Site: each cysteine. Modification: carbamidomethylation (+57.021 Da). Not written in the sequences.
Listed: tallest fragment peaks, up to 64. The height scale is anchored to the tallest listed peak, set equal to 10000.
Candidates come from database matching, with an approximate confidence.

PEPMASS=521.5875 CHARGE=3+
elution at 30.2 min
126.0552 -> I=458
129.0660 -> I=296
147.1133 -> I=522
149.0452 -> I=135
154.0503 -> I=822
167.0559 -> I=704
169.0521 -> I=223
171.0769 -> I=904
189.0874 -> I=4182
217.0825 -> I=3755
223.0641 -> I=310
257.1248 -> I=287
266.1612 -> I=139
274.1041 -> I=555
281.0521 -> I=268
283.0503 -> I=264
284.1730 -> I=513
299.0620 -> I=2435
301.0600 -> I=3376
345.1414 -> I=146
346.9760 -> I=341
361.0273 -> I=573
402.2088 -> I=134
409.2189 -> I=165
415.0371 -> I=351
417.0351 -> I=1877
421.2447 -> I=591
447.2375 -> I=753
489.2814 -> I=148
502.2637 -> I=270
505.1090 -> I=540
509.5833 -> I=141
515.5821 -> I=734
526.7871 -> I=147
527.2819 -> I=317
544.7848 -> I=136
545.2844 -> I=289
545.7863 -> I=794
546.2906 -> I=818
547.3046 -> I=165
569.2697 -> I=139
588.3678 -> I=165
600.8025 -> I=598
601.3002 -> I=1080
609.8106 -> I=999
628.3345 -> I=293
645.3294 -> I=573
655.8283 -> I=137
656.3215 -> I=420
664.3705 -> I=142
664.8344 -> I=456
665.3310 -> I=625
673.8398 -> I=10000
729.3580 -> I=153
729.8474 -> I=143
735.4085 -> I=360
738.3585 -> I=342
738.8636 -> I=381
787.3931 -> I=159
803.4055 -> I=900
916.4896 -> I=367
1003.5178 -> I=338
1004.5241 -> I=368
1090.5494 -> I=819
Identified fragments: 147.1133 [y1] | 284.1730 [y2] | 447.2375 [y3] | 803.4055 [y6] | 402.2088 [y6++] | 916.4896 [y7] | 1003.5178 [y8] | 502.2637 [y8++] | 1090.5494 [y9] | 545.7863 [y9++] | 609.8106 [y10++] | 645.3294 [y11++] | 673.8398 [y12++] | 738.3585 [y13++] | 217.0825 [b2] | 274.1041 [b3] | 345.1414 [b4] | 266.1612 [y2-H2O] | 600.8025 [y10-H2O++] | 601.3002 [y10-NH3++] | 664.8344 [y12-H2O++] | 665.3310 [y12-NH3++] | 729.3580 [y13-H2O++] | 729.8474 [y13-NH3++] | 189.0874 [a2] | 515.5821 [prec-H2O+++] | 129.0660 [internal GA] | 257.1248 [internal GAQ] | 546.2906 [y9++ isotope] | 738.8636 [y13++ isotope] | 1004.5241 [y8 isotope]
Proposed peptide: SEGAQSSLQEVYHK
Match confidence: near certain
Next best: -
Mods: none; Molecular formula: C66H103N19O25; Calculated mass: 1561.7372 Da; Intensity explained: 65%; Backbone bonds with an ion: 11 of 13; Protein's organism: Homo sapiens

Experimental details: The sample comes from Homo sapiens. Dissociation method: HCD.